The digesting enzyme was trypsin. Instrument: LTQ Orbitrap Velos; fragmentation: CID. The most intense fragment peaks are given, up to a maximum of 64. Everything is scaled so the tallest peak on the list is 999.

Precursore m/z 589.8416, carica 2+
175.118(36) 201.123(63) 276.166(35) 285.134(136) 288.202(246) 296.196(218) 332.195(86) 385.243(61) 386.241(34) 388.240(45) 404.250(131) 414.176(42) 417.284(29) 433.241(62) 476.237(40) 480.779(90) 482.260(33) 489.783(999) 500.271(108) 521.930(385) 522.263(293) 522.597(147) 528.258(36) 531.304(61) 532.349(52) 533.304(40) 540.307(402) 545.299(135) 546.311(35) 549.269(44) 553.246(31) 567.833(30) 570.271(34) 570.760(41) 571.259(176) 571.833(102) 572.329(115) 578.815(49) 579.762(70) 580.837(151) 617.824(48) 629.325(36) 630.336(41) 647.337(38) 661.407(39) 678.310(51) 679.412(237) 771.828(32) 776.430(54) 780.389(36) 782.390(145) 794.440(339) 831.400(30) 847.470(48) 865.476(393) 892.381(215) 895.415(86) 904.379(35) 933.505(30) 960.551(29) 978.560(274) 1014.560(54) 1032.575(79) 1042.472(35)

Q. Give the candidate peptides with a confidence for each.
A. {"VTLADFKGTVK": "99%"}

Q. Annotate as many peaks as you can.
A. b2+ 201.123; b3-H2O+ 296.196; b4+ 385.243; y4-H2O+ 386.241; y4+ 404.250; y8++ 433.241; y9-H2O++ 480.779; b5-H2O+ 482.260; y9++ 489.783; b5+ 500.271; y10-H2O++ 531.304; y5+ 532.349; y10++ 540.307; precursor-H2O++ 580.837; b6-H2O+ 629.325; b6+ 647.337; y6-H2O+ 661.407; y6+ 679.412; y7-H2O+ 776.430; y7+ 794.440; y8-H2O+ 847.470; y8+ 865.476; b9+ 933.505; y9-H2O+ 960.551; y9+ 978.560; b10-H2O+ 1014.560; b10+ 1032.575

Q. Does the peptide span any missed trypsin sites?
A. 1 in total, after K7.

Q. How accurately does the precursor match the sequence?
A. We calculate m/z 589.8426, so the error is -1.7 ppm.

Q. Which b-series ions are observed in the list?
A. b2, b4, b5, b6, b9 and b10.

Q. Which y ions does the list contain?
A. y4, y5, y6, y7, y8, y9 and y10.